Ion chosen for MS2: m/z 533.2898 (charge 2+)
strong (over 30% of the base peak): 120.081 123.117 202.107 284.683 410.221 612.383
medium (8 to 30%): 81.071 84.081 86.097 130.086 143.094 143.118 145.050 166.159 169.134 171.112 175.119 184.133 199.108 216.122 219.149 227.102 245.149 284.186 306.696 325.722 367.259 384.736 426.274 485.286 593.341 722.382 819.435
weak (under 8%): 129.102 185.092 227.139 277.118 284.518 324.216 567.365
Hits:
  FVPEGFTIR - 99%
Modifications: none; Error: -0.4 ppm; Intensity explained: 23%; Bond coverage: 4 of 8; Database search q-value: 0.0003; Source protein: [F-actin]-monooxygenase MICAL1 (Mical1, Q8VDP3); Location: 222-230
Fragment matches: 175.119 is y1; 593.341 is y5; 722.382 is y6; 819.435 is y7; 410.221 is y7(2+); 219.149 is a2; 86.097 is imm L/I; 120.081 is imm F

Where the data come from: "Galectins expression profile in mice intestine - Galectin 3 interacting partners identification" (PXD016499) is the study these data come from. Sample: Mus musculus. Sample details: strain: C57BL/6; material: jejunum enterocytes. The peptides come from proteins digested with trypsin. Fragment ions were generated by HCD.